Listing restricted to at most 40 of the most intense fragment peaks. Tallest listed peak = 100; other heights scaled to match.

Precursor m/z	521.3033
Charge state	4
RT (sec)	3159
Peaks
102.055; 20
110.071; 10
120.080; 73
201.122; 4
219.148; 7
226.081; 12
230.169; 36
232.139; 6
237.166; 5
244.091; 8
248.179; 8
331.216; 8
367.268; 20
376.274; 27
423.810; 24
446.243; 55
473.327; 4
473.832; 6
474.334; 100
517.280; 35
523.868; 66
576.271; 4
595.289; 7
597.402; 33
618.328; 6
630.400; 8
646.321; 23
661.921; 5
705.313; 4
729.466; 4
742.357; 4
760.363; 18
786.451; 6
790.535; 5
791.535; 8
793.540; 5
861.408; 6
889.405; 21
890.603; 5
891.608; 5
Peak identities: 376.274: y1 | 367.268: y2^2+ | 423.810: y3^2+ | 474.334: y4^2+ | 523.868: y5^2+ | 597.402: y6^2+ | 661.921: y7^2+ | 331.216: b1 | 446.243: b2 | 517.280: b3 | 646.321: b4 | 760.363: b5 | 889.405: b6 | 742.357: b5-H2O | 618.328: a4 | 861.408: a6 | 201.122: int VT | 226.081: int EN-H2O | 244.091: int EN | 102.055: E immonium | 120.080: F immonium | 230.169: intact tag
Proposed peptide: [TMT6plex]-TN[Deamidated]AENEFVTIK[TMT6plex]K[TMT6plex]
Certainty: confident, 99%
Modifications: a TMT 6/10/11-plex tag on the N-terminus, deamidation on N2, a TMT 6/10/11-plex tag on K11 and a TMT 6/10/11-plex tag on K12 | Calculated mass: 2081.1977 Da | Precursor error: -6.5 ppm | Bonds covered: 11 of 11 | Stretches of unproven order: none

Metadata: The material is from Mus musculus. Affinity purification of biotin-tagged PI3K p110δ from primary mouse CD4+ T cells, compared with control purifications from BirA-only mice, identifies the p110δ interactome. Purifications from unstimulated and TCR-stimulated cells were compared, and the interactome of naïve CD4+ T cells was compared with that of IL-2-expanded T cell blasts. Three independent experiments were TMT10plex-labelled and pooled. Conditions of this sample: material: CD4+ T cell blasts; extract: streptavidin affinity purification; mixed: p110δ-AviTag vs control pull-down, unstimulated vs TCR-stimulated. The protease here was trypsin. The fragmentation method was HCD, and the measurements were made on Q Exactive Plus.